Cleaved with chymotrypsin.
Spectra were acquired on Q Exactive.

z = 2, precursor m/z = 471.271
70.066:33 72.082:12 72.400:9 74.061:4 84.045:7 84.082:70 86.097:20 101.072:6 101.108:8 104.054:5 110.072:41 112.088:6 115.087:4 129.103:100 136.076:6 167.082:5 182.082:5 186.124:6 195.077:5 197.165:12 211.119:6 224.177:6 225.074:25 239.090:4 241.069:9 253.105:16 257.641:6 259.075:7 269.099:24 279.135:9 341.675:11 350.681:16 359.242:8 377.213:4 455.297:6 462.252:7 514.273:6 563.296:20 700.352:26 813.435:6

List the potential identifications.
{"KIHTTRW": "99%"}

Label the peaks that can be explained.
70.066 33 n/a
72.082 12 n/a
72.400 9 n/a
74.061 4 imm T
84.045 7 n/a
84.082 70 imm K-NH3
86.097 20 imm L/I
101.072 6 n/a
101.108 8 a1
104.054 5 n/a
110.072 41 imm H
112.088 6 imm R-NH3
115.087 4 n/a
129.103 100 n/a
136.076 6 n/a
167.082 5 n/a
182.082 5 n/a
186.124 6 n/a
195.077 5 n/a
197.165 12 n/a
211.119 6 n/a
224.177 6 b2-H2O
225.074 25 n/a
239.090 4 n/a
241.069 9 n/a
253.105 16 n/a
257.641 6 n/a
259.075 7 n/a
269.099 24 n/a
279.135 9 n/a
341.675 11 y5-H2O 2+
350.681 16 y5 2+
359.242 8 n/a
377.213 4 n/a
455.297 6 n/a
462.252 7 y3
514.273 6 n/a
563.296 20 y4
700.352 26 y5
813.435 6 y6

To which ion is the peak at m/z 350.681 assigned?
The identity of the m/z 350.681 peak is y5 2+: the last 5 residues (HTTRW), charge 2+.

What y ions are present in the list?
y3, y4, y5 and y6.